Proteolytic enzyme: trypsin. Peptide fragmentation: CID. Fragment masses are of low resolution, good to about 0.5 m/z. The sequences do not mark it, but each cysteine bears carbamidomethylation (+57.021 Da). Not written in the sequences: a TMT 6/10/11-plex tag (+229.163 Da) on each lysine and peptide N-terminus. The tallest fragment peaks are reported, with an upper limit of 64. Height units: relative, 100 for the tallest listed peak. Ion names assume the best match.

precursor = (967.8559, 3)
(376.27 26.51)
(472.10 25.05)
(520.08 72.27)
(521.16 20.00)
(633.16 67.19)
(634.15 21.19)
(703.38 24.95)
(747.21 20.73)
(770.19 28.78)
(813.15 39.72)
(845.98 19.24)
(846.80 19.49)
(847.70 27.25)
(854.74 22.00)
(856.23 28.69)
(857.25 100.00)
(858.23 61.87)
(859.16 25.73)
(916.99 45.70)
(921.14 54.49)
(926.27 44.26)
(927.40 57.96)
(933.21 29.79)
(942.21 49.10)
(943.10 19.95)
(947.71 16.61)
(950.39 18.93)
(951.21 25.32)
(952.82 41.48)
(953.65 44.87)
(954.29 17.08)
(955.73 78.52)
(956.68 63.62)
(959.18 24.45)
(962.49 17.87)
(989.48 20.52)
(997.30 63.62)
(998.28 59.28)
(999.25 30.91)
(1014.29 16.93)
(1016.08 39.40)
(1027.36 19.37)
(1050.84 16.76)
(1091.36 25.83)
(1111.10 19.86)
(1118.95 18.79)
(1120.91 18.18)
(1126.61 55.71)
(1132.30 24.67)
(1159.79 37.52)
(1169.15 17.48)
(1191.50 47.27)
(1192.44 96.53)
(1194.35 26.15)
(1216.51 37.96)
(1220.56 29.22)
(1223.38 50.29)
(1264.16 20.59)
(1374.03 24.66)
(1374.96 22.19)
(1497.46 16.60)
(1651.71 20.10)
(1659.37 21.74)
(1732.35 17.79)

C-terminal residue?
The residue is lysine (K).

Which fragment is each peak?
y3	520.08
y4	633.16
y5	770.19
y6	857.25
y8	1027.36
y11 2+	703.38
y14 2+	854.74
y16 2+	952.82
b2	472.10
b5	813.15
b6	926.27
b7	997.30
b14 2+	856.23
b20 2+	1191.50
y3 iso1	521.16
y4 iso1	634.15
y6 iso1	858.23

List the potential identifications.
NQPLMIAPVSTDNTYAVSHLGSK
Certainty: confident

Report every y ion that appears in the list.
y3, y4, y5, y6, y8, y11, y14 and y16.

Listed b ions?
b2, b5, b6, b7, b14 and b20.